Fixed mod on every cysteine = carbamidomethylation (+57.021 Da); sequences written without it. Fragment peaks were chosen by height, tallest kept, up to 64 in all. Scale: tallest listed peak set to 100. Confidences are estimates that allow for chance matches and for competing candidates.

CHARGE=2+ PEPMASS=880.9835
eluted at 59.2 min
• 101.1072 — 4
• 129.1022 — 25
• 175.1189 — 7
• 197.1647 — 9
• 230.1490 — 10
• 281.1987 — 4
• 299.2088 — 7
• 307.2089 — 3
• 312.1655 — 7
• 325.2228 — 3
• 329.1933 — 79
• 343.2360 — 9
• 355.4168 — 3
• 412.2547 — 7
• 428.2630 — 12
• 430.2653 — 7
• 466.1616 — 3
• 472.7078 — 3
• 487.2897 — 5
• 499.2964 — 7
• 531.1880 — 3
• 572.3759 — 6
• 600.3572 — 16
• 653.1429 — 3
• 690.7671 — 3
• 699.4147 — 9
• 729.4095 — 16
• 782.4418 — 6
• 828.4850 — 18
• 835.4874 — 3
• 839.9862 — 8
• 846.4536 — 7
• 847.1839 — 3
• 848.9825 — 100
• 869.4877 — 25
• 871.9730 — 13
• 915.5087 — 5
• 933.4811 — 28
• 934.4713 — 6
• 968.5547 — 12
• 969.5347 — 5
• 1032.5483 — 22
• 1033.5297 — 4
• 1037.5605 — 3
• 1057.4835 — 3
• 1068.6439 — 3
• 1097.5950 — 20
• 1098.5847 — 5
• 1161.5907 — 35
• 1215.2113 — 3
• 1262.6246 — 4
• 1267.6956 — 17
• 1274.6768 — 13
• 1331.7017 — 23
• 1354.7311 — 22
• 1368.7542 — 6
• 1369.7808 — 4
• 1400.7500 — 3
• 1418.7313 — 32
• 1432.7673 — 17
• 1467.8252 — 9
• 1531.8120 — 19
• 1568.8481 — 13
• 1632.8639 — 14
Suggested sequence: KTLSGLEVSM(ox)VTAVPGR (99%)
PTMs: oxidation on M10 | Calculated monoisotopic mass: 1759.9502 Da | Matched intensity: 81% | Bond coverage: 14 of 16 | Protein: Glutathione reductase, mitochondrial (GSR, P00390) | Position in protein: 300-316 | Organism: Homo sapiens | Order taken from the database: V11-T12, P15-G16
Fragment matches: 101.1072 (a1), 175.1189 (y1), 230.1490 (b2), 312.1655 (y3-NH3), 325.2228 (b3-H2O), 329.1933 (y3), 343.2360 (b3), 412.2547 (b4-H2O), 428.2630 (y4), 430.2653 (b4), 487.2897 (b5), 499.2964 (y5), 699.4147 (y7), 729.4095 (b7), 828.4850 (b8), 846.4536 (y8), 848.9825 (parent-CH4SO(2+)), 869.4877 (y9-CH4SO), 871.9730 (parent-H2O(2+)), 915.5087 (b9), 933.4811 (y9), 968.5547 (y10-CH4SO), 1032.5483 (y10), 1097.5950 (y11-CH4SO), 1161.5907 (y11), 1267.6956 (y13-CH4SO), 1274.6768 (y12), 1331.7017 (y13), 1354.7311 (y14-CH4SO), 1418.7313 (y14), 1432.7673 (b14), 1467.8252 (y15-CH4SO), 1531.8120 (y15), 1568.8481 (b16-H2O), 1632.8639 (y16)

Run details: Sample origin: Homo sapiens. Enzymatic digestion was performed using trypsin. Fragment ions were generated by HCD.